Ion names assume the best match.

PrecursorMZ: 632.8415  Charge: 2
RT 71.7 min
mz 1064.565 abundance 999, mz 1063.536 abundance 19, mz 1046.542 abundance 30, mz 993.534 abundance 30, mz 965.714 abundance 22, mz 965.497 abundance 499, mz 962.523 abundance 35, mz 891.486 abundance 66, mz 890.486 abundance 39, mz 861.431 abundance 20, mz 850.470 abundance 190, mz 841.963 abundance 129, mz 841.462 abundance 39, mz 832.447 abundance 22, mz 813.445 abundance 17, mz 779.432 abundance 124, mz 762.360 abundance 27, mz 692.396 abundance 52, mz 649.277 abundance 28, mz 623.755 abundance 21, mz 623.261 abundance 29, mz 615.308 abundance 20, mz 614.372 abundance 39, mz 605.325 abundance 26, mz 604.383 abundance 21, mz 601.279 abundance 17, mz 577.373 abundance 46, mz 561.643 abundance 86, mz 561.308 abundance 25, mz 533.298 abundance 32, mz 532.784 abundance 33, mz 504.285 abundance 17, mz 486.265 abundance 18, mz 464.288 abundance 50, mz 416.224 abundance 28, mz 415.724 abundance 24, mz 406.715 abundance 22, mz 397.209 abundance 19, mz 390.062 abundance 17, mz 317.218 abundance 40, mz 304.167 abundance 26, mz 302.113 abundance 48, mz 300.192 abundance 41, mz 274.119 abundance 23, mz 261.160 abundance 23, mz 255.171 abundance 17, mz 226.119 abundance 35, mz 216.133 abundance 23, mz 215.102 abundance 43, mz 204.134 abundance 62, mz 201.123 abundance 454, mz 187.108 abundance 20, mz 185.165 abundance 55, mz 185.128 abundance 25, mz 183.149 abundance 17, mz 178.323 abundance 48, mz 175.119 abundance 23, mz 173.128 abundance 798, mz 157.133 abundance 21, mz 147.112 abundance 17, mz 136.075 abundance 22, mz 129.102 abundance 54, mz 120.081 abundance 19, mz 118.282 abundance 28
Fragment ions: 147.11 y1, 204.13 y2, 317.22 y3, 464.29 y4, 577.37 y5, 692.40 y6, 779.43 y7, 850.47 y8, 965.50 y9, 1064.57 y10, 532.78 y10(2+), 201.12 b2, 300.19 b3, 129.10 y1-H2O, 187.11 y2-NH3, 397.21 b4-H2O, 173.13 a2, 215.10 int VD, 261.16 int LF, 120.08 F immonium
Call: TVVDASDLFLGK (prob. 0.99)
Modified residues: none; Elemental formula: C57H93N13O19; Theoretical neutral mass: 1263.6711 Da; Explained intensity: 72%; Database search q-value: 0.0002; Residues whose order the peaks leave open: T1-V2

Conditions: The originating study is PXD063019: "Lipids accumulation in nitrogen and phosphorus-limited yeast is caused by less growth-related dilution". The study's record names Yarrowia lipolytica and Rhodotorula toruloides. Conditions of this sample: strain: IFO0880; material: cells; method: label-free data-dependent acquisition, Orbitrap Fusion Lumos. The sample was digested using trypsin. Peptide fragmentation: HCD.